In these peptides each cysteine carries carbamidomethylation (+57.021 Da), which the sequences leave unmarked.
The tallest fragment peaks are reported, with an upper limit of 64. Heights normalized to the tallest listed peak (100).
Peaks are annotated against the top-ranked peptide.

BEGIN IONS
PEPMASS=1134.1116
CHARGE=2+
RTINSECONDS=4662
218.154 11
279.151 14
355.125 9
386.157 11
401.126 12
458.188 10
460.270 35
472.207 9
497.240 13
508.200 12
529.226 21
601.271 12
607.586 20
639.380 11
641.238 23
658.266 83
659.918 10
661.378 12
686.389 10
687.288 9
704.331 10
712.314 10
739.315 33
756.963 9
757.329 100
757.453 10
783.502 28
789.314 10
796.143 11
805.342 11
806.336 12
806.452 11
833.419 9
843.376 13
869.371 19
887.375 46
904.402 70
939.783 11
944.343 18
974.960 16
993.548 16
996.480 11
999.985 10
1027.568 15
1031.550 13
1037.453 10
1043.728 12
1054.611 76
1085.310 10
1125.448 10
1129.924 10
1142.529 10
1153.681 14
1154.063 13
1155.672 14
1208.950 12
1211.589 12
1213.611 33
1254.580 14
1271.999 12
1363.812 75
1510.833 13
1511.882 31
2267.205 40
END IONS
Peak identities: y2 (218.154) | y4 (460.270) | y7 (783.502) | y10 (1054.611) | y11 (1153.681) | y13 (1363.812) | b5 (529.226) | b6 (658.266) | b7 (757.329) | b8 (904.402) | b11 (1213.611) | b6-NH3 (641.238) | b7-H2O (739.315) | b8-NH3 (887.375) | p (2267.205)
Sequence: DVAENEVFPLVGVDPLIEIAK
Match confidence: good
Protein match: Citrate synthase (CHLRE_03g149100v5, A0A2K3DVJ7); Residues: 361-381; Taxon: Chlamydomonas reinhardtii

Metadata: The biological material was derived from Chlamydomonas reinhardtii. Recorded for this sample: material: purified mitochondria; extract: immunoprecipitation eluate. Proteins were digested with trypsin. Instrument = Q Exactive.